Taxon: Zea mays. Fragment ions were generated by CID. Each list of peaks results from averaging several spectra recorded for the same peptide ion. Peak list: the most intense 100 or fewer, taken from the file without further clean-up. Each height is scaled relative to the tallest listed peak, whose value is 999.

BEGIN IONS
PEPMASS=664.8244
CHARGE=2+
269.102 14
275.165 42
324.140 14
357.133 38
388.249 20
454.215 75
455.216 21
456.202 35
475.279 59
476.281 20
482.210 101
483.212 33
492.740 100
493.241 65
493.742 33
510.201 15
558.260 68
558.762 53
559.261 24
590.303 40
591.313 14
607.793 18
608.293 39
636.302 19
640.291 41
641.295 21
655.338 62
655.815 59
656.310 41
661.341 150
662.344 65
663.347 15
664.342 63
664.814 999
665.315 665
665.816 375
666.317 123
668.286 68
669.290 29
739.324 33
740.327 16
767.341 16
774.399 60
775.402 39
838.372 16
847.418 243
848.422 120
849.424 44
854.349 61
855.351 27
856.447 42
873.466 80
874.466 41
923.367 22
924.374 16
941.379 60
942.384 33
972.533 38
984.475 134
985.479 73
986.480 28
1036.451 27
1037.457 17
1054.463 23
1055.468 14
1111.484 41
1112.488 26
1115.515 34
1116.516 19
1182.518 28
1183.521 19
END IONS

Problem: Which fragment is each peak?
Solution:
mz,ion
275.17,y3 +GAK
388.25,y4 +I
475.28,y5 +S
590.30,y6 +D
661.34,y7 +A
847.42,y8 +W
984.48,y9 +H
492.74,y9^2
1115.52,y10 +M
558.26,y10^2
607.79,y11^2 +V
636.30,y12^2 +G
482.21,b5
668.29,b6 +W
739.32,b7 +A
854.35,b8 +D
941.38,b9 +S
1054.46,b10 +I
1111.48,b11 +G
1182.52,b12 +A
923.37,b9-H2O
1036.45,b10-H2O
454.22,a5
640.29,a6
655.82,p-H2O^2
664.81,p^2
269.10,MH internal
324.14,HW internal
510.20,HWAD internal
455.22,a5 13C
476.28,y5 13C
483.21,b5 13C
493.24,y9^2 13C
493.74,y9^2 13C2
558.76,y10^2 13C
559.26,y10^2 13C2
591.31,y6 13C
641.30,a6 13C
656.31,p-H2O^2 13C
662.34,y7 13C
663.35,y7 13C2
665.32,p^2 13C
665.82,p^2 13C2
666.32,p^2 13C3
669.29,b6 13C
740.33,b7 13C
848.42,y8 13C
849.42,y8 13C2
855.35,b8 13C
924.37,b9-H2O 13C
942.38,b9 13C
985.48,y9 13C
986.48,y9 13C2
1037.46,b10-H2O 13C
1055.47,b10 13C
1112.49,b11 13C
1116.52,y10 13C
1183.52,b12 13C

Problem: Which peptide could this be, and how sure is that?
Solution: GGVMHWADSIGAK
ID confidence: 0.99